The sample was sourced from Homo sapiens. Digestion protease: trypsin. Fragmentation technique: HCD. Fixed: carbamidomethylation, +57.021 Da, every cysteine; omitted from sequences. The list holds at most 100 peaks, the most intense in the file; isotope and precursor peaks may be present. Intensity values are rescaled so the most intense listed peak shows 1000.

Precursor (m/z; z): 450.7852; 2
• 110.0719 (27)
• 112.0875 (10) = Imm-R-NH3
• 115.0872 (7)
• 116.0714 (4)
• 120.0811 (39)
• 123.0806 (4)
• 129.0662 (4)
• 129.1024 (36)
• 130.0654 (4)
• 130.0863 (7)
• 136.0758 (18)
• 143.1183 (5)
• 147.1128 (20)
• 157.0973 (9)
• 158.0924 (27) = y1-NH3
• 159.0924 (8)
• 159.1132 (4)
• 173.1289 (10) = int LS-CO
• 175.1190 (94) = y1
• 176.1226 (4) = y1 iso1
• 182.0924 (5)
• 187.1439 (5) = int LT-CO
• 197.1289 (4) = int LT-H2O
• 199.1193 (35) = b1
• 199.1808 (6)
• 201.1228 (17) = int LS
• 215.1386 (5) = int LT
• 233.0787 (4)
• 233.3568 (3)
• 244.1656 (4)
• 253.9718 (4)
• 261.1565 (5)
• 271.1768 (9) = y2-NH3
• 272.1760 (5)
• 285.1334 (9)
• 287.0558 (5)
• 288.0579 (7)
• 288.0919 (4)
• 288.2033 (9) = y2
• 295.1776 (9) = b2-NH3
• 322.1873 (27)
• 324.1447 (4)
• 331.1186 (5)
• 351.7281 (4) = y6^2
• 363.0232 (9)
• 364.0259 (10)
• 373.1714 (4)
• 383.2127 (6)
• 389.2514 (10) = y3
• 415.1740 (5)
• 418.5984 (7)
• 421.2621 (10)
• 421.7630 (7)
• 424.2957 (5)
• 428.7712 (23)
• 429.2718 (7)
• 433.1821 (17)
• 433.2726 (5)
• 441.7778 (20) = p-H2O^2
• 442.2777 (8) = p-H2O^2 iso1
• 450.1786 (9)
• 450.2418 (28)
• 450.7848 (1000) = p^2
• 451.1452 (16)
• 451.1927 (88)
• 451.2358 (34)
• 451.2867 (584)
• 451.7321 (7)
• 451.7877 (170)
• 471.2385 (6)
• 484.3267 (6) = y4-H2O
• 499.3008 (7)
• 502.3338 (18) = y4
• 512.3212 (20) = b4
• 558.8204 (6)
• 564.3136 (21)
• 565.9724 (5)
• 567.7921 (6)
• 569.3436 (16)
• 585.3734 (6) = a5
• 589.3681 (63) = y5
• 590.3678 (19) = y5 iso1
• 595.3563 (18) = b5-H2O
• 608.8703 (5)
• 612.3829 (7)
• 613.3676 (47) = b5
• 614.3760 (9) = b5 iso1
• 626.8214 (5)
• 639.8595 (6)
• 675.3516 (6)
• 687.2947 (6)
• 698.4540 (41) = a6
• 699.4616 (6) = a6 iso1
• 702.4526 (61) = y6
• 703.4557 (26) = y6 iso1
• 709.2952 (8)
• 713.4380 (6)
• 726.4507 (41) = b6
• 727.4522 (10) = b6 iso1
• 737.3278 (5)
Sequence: [Acetyl]-RLSLTLR [high, 99%]
Elemental formula: C39H73N13O11; Calculated monoisotopic mass: 899.5553 Da; Error: +0.7 ppm; Neutral mass: 899.556 Da; Order not fixed by the main ion series: none